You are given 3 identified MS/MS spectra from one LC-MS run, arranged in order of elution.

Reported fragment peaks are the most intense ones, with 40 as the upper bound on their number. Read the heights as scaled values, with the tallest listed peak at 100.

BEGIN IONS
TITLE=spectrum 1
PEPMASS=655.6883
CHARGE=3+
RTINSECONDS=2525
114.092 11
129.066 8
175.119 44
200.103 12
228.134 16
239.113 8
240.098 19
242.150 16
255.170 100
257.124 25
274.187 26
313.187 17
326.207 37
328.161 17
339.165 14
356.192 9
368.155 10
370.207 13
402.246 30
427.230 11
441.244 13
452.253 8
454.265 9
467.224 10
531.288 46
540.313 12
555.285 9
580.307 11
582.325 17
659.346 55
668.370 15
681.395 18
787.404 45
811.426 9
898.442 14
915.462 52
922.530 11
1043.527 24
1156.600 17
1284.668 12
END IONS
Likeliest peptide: [+42.0106]-VIAQQVQLQQQQEQVR, probability 0.99
Chemical formula: C83H141N27O28; Theoretical neutral mass: 1964.0439 Da; Backbone bonds with an ion: 14 of 15
Identified fragments:
- 175.12: y1 +R
- 274.19: y2 +V
- 402.25: y3 +Q
- 531.29: y4 +E
- 659.35: y5 +Q
- 787.40: y6 +Q
- 915.46: y7 +Q
- 1043.53: y8 +Q
- 1156.60: y9 +L
- 1284.67: y10 +Q
- 255.17: b2 +[+42.0106]-VI
- 326.21: b3 +A
- 454.27: b4 +Q
- 582.33: b5 +Q
- 681.40: b6 +V
- 922.53: b8 +QL
- 898.44: y7-NH3
- 811.43: y13-H2O^2+
- 114.09: a1
- 200.10: int AQ
- 228.13: int QV
- 242.15: int QL
- 257.12: int QQ
- 313.19: int IAQ
- 328.16: int AQQ
- 356.19: int QQV
- 370.21: int QLQ
- 427.23: int AQQV
- 441.24: int IAQQ

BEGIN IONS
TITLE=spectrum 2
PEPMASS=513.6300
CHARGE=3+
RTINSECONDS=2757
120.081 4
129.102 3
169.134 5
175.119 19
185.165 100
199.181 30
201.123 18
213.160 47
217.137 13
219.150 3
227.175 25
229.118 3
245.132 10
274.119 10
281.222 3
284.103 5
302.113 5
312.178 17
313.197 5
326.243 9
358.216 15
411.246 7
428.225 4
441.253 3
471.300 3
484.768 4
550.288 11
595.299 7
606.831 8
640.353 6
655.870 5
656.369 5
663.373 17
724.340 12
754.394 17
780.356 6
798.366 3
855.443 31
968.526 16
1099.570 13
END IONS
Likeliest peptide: VIILMLTNQTVHR via the M+1 peak, probability 0.90
Chemical formula: C68H120N20O18S; Theoretical neutral mass: 1536.8810 Da; Backbone bonds with an ion: 10 of 12
Identified fragments:
- 175.12: y1 +R
- 312.18: y2 +H
- 411.25: y3 +V
- 640.35: y5 +QT
- 754.39: y6 +N
- 855.44: y7 +T
- 428.23: y7^2+
- 968.53: y8 +L
- 484.77: y8^2+
- 1099.57: y9 +M
- 550.29: y9^2+
- 606.83: y10^2+ +L
- 663.37: y11^2+ +I
- 213.16: b2 +VI
- 326.24: b3 +I
- 185.17: a2
- 199.18: int II-CO
- 201.12: int TV
- 217.14: int LM-CO
- 227.18: int II
- 245.13: int LM
- 358.22: int ILM
- 471.30: int IILM

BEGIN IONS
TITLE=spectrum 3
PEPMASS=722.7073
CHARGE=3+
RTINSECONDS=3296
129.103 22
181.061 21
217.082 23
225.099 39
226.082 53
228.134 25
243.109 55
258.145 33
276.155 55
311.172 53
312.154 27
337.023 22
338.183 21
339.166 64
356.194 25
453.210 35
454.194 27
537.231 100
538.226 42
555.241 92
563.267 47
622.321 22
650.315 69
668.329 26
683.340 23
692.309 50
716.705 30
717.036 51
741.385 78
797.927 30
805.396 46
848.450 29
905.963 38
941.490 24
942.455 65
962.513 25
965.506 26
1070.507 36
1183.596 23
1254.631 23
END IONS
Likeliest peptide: QNLDTIVQAIQHIEGTQ[+0.9840]EK, probability 0.99
Chemical formula: C92H152N26O34; Theoretical neutral mass: 2165.0964 Da; Backbone bonds with an ion: 13 of 18
Identified fragments:
- 276.16: y2 +EK
- 563.27: y5 +GTQ[+0.9840]
- 692.31: y6 +E
- 805.40: y7 +I
- 942.46: y8 +H
- 1070.51: y9 +Q
- 1183.60: y10 +I
- 1254.63: y11 +A
- 741.39: y13^2+ +VQ
- 797.93: y14^2+ +I
- 848.45: y15^2+ +T
- 905.96: y16^2+ +D
- 962.51: y17^2+ +L
- 243.11: b2 +QN
- 356.19: b3 +L
- 129.10: y1-H2O
- 258.15: y2-H2O
- 683.34: y12-NH3^2+
- 225.10: b2-H2O
- 226.08: b2-NH3
- 338.18: b3-H2O
- 339.17: b3-NH3
- 453.21: b4-H2O
- 454.19: b4-NH3
- 555.24: b5-NH3
- 668.33: b6-NH3
- 965.51: b9-H2O
- 716.71: precursor-H2O^3+
- 717.04: precursor-NH3^3+
- 217.08: int DT
- 228.13: int NL

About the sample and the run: Taxon: Homo sapiens. Proteins were digested with trypsin. Fragmentation type: HCD.